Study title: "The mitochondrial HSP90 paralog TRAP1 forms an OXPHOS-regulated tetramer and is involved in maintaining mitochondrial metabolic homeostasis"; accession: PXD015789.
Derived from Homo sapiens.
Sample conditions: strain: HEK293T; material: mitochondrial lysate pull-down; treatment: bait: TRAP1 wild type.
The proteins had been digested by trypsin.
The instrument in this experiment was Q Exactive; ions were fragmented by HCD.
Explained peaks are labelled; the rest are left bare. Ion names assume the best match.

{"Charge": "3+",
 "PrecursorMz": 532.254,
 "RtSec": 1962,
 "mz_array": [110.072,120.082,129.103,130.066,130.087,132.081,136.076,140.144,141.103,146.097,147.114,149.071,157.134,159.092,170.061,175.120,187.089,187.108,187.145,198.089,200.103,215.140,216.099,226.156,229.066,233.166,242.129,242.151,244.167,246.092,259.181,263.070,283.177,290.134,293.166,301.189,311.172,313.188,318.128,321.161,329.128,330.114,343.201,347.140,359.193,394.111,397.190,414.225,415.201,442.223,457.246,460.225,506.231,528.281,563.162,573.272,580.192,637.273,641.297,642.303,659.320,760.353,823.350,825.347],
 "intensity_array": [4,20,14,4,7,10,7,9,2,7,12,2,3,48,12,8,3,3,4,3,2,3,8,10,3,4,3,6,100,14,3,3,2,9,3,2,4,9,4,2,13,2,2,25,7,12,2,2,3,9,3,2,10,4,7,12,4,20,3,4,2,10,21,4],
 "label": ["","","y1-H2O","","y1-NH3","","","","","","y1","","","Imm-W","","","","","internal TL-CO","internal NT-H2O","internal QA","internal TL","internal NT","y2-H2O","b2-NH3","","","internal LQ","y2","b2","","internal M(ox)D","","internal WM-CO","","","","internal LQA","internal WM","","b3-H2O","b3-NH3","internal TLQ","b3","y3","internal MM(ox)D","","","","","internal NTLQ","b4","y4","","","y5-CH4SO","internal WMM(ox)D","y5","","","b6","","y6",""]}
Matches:
1. MNTLQAIWMM(ox)DPK, near certain, 98%
PTMs: oxidation on M10; Calculated mass: 1593.7353 Da; Matched intensity: 71%; Backbone bonds with an ion: 10 of 12; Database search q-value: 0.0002; Source protein: Heat shock protein 75 kDa, mitochondrial (TRAP1, Q12931); Position in protein: 292-304; Taxon: Homo sapiens; Precursor neutral mass: 1593.740 Da